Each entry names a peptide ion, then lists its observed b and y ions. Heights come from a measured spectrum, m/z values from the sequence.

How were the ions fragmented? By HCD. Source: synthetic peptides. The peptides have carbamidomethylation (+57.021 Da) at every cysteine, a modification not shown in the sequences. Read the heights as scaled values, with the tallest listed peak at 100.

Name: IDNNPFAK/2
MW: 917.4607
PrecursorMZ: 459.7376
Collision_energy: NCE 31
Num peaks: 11
147.113 51 y1
218.150 18 y2
229.118 50 b2
343.161 3 b3
365.218 7 y3
457.204 5 b4
462.271 44 y4
554.257 4 b5
576.314 13 y5
690.357 44 y6
805.384 100 y7

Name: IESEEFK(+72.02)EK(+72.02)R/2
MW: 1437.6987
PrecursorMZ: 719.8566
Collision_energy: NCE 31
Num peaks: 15
175.119 100 y1
243.134 37 b2
330.166 9 b3
375.235 16 y2
426.235 3 y5^2+
490.756 1 y6^2+
504.278 18 y3
555.277 1 y7^2+
704.394 16 y4
851.462 34 y5
935.436 1 b7
980.505 22 y6
1109.547 12 y7
1196.579 48 y8
1325.622 7 y9

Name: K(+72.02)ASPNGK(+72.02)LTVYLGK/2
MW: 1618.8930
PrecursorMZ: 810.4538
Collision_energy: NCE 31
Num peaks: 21
147.113 42 y1
204.134 89 y2
272.160 83 b2
317.218 56 y3
359.193 100 b3
456.245 1 b4
480.282 59 y4
579.350 12 y5
582.835 7 y10^2+
631.361 18 y11^2+
674.877 9 y12^2+
680.398 18 y6
793.482 16 y7
940.510 2 b8
993.598 9 y8
1041.557 8 b9
1050.619 19 y9
1164.662 5 y10
1261.715 61 y11
1348.747 27 y12
1419.784 1 y13